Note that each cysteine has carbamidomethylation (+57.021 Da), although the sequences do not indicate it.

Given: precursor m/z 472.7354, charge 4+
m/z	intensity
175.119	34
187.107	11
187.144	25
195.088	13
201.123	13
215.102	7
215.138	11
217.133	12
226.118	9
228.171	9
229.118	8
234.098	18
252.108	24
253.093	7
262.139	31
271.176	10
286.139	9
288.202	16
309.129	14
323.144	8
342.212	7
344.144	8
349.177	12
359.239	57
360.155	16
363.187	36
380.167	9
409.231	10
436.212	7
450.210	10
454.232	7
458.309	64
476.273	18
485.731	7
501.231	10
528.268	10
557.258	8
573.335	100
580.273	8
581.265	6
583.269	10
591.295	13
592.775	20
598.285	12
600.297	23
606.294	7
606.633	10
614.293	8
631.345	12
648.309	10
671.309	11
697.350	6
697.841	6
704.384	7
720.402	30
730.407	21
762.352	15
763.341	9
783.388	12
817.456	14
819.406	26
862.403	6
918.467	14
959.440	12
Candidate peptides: {"AGGHGPQLDHVDIDLTDK": "99%"}
Monoisotopic mass: 1886.9123 Da
Explained intensity: 29%
Bond coverage: 12 of 17
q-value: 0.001
Organism: Pseudomonas aeruginosa
Order taken from the database: G2-H4, P6-D9
Peaks accounted for: GGH internal at 252.108, y2 at 262.139, GGHG internal at 309.129, b4 at 323.144, DID internal at 344.144, y3 at 363.187, b5 at 380.167, y4 at 476.273, b10^2 at 485.731, y9^2 at 528.268, b17^3 at 581.265, y5 at 591.295, b12^2 at 592.775, y17^3 at 606.294, y17^3+i at 606.633, y12-H2O^2 at 697.350, y12-NH3^2 at 697.841, y6 at 704.384, y14^2 at 783.388, y7 at 819.406, b17-H2O^2 at 862.403, y8 at 918.467

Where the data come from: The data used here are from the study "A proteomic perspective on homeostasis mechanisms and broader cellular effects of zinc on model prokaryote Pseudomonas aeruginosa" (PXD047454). The specimen is from Pseudomonas aeruginosa PAO1. Sample conditions: material: cells; medium: M9 minimal medium; time: 16 h (mid-log phase). The proteins were cleaved with trypsin. Measurements were performed with Q Exactive as the instrument.